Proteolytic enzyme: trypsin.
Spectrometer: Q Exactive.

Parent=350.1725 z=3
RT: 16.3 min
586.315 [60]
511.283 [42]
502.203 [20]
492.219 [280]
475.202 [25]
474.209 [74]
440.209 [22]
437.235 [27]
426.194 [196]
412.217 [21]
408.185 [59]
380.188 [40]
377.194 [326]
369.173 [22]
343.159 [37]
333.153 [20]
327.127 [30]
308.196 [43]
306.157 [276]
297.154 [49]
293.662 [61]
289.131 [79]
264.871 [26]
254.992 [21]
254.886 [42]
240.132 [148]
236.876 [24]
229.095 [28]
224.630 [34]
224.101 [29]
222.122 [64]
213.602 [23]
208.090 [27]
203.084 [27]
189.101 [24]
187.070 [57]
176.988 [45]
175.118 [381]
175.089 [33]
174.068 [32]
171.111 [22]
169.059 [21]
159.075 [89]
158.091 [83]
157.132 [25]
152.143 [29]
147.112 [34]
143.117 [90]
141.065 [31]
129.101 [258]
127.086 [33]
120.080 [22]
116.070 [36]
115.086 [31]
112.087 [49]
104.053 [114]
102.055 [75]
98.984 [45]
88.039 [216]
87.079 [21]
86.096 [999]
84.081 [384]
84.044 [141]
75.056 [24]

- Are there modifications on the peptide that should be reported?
  No.

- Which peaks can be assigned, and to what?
  84.044 imm. E-H2O, 84.081 imm. K-NH3, 86.096 imm. L/I, 88.039 imm. D, 102.055 a(1), 104.053 imm. M, 112.087 imm. R-NH3, 143.117 internal GL-CO, 158.091 y(1)-NH3, 159.075 internal EG-CO, 169.059 internal EG-H2O, 171.111 internal GL, 175.089 internal AM-CO, 175.118 y(1), 187.070 internal EG, 189.101 y(3)^2, 203.084 internal AM, 213.602 b(4)-H2O^2, 240.132 b(2)-H2O, 289.131 y(2)-NH3, 306.157 y(2), 369.173 b(3)-H2O, 377.194 y(3), 426.194 b(4)-H2O, 474.209 y(4)-H2O, 492.219 y(4)

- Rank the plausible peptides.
  EKEGLDAMR
Est. probability: 0.95

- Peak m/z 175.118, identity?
  What appears at m/z 175.118 is y(1), namely the last residue (R), charge 1+.

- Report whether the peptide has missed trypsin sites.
  The missed-cleavage count is 1, with no cut after K2.